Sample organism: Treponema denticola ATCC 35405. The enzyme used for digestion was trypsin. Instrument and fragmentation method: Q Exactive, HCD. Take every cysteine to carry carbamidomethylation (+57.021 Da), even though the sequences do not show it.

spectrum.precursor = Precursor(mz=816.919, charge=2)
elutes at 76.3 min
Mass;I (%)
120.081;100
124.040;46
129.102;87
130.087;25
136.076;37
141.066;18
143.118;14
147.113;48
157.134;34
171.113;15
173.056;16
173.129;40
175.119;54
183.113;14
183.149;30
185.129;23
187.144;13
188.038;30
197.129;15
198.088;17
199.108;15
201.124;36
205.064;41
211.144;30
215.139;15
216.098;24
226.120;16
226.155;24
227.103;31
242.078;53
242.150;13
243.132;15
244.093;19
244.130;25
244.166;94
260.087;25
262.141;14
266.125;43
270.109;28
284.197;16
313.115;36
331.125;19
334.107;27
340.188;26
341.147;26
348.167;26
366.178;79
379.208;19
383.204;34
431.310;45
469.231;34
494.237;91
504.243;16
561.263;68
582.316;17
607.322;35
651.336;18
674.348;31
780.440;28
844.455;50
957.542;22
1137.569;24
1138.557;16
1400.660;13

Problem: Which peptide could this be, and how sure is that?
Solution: GM[Oxidation]EASALIGLIGGNADK
Conf.: almost certain, 99%
Lower-ranked matches: none close

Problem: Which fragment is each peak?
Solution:
129.102: y1-H2O
130.087: y1-NH3
141.066: b2-CH4SO
147.113: y1
205.064: b2
244.130: y2-H2O
262.141: y2
270.109: b3-CH4SO
334.107: b3
341.147: b4-CH4SO
504.243: y5
561.263: y6
674.348: y7
844.455: y9
957.542: y10

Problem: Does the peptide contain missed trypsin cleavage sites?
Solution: Zero.

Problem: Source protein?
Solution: UPF0597 protein TDE_2144 (TDE_2144, Q73KS3), residues 74 to 90.